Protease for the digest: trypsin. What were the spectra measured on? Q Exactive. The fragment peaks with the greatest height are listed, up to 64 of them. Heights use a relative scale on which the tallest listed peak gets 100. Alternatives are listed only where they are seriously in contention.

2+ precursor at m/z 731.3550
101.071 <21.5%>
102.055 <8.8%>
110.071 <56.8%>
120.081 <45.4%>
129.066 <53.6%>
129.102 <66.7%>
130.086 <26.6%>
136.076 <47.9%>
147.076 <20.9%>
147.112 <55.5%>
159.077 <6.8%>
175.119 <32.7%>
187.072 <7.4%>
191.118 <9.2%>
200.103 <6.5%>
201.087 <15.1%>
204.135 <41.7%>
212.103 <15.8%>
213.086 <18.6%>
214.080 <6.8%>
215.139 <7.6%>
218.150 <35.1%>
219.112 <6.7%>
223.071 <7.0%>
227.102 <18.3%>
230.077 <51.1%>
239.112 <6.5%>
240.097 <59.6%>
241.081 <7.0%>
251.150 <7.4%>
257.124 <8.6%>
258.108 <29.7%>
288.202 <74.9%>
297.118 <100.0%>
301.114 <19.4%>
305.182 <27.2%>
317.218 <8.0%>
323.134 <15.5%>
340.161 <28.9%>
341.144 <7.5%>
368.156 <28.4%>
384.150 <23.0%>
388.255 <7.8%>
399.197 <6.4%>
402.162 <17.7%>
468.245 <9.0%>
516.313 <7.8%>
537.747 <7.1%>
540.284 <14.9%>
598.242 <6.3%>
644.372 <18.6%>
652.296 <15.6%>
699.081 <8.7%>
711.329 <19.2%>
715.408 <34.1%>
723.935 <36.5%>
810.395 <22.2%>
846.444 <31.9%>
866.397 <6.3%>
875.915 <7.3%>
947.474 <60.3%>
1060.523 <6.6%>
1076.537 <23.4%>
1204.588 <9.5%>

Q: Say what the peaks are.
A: {"y1 +K": 147.112, "y2 +G": 204.135, "y3 +T": 305.182, "y4 +Y": 468.245, "y6 +DQ": 711.329, "y7 +V": 810.395, "b2 +ND": 230.077, "b3 +A": 301.114, "b4 +T": 402.162, "b6 +LH": 652.296, "b8 +VD": 866.397, "y1-H2O": 129.102, "y1-NH3": 130.086, "b4-H2O": 384.150, "immonium Q": 101.071, "immonium H": 110.071, "immonium Y": 136.076}

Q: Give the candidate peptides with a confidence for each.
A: NDATLHVDQYTGK
Probability: 99%

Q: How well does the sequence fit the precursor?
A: Calculated m/z 731.3521 implies an error of +4.0 ppm.

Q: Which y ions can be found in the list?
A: y1, y2, y3, y4, y6 and y7.